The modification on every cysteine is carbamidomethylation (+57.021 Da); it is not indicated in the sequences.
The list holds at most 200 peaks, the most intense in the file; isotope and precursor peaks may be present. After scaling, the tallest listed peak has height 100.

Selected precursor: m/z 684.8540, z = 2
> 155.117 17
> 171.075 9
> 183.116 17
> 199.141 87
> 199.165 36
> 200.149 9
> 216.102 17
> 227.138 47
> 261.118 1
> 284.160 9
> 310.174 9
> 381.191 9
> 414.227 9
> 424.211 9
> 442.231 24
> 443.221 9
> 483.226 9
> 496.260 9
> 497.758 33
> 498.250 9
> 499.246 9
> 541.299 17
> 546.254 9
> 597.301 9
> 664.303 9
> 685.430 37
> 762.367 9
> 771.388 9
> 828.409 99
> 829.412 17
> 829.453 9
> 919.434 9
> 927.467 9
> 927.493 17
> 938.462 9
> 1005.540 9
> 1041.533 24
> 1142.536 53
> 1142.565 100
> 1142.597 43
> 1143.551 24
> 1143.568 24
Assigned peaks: 310.174 y_2 +YK, 498.250 y_4 +ST, 771.388 y_7 +SSV, 828.409 y_8 +G, 927.467 y_9 +V, 1041.533 y_10 +N, 1142.565 y_11 +T, 227.138 b_2 +(+26.02)-TV, 442.231 b_4 +TN, 541.299 b_5 +V, 424.211 b_4-18, 199.141 a_2, 414.227 a_4, 829.412 y_8 iso1, 1143.551 y_11 iso1, 1143.568 y_11 iso1
Match: (+26.02)-TVTNVGSSVSTYK [75%]; else something unlisted [25%]

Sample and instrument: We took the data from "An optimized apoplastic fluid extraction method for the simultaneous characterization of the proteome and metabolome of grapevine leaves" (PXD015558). The sample was sourced from Vitis vinifera. Conditions of this sample: material: leaf apoplastic fluid; extract: apoplastic proteins, methanol/ammonium acetate precipitated, in-gel trypsin digest. Proteolysis was carried out with trypsin. The data come from TripleTOF 6600.